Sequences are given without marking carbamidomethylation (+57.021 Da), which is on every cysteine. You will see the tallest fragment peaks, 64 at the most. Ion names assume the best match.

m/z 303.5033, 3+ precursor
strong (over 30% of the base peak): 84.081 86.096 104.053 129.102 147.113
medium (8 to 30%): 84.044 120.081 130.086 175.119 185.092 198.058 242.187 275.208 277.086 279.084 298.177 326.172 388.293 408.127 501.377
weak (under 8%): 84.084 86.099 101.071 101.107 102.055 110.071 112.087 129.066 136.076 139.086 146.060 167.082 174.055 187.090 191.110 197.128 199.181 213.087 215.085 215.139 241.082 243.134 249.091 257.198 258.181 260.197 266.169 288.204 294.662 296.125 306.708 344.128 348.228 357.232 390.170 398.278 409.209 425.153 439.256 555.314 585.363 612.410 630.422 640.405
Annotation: 147.113 y1 +K; 275.208 y2 +K; 388.293 y3 +L; 501.377 y4 +I; 630.422 y5 +E; 279.084 b2 +M(+15.99)M; 408.127 b3 +E; 129.102 y1-H2O; 130.086 y1-NH3; 257.198 y2-H2O; 258.181 y2-NH3; 612.410 y5-H2O; 306.708 y5-H2O²⁺; 215.085 b2-CH4SO; 344.128 b3-CH4SO; 84.044 imm. E-H2O; 84.081 imm. K-NH3; 86.096 imm. L/I; 101.107 imm. K; 102.055 imm. E; 104.053 imm. M
Putative IDs:
* M(+15.99)MEILKK [0.75]
* MM(+15.99)EILKK [0.25]
Precursor neutral mass: 907.488 Da

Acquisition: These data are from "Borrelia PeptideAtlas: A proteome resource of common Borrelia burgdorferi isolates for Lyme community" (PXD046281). The sample originates from Borreliella burgdorferi. Sample conditions: run type: fraction series; strain: B31-5A4; extract: total proteome, high pH reversed-phase fractionation; fraction: fraction 9.